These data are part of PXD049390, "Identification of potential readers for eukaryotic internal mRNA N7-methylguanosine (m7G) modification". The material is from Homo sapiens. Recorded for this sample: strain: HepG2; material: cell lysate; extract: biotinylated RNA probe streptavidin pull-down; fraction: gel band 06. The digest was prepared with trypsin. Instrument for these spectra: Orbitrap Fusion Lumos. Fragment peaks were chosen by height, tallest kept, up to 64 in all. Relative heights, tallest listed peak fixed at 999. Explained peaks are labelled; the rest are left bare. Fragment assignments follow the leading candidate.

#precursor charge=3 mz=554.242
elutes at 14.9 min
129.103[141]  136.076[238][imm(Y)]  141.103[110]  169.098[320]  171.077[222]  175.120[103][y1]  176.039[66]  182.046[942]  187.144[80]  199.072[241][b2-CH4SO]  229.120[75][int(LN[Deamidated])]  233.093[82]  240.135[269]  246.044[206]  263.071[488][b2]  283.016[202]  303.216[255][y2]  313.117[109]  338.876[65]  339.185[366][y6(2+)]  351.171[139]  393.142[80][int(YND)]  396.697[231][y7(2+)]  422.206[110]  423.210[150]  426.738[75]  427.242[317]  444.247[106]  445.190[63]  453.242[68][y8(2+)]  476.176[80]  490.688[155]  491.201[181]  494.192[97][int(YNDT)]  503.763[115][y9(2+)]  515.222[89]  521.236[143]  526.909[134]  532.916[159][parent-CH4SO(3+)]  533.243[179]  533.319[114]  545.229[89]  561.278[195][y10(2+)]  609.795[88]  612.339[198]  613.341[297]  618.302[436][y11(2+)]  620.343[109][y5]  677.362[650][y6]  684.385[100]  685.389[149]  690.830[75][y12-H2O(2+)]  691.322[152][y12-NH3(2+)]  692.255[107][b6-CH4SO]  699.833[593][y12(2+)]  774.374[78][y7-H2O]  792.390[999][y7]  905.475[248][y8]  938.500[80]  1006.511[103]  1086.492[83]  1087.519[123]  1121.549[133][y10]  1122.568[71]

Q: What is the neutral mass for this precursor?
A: It is 1659.704 Da, since (m/z − 1.00728) × 3 gives that value.

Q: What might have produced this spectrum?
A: DM[Oxidation]YNDTLN[Deamidated]GSTEKR [very strong]

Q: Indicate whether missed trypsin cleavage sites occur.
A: 1: after K13.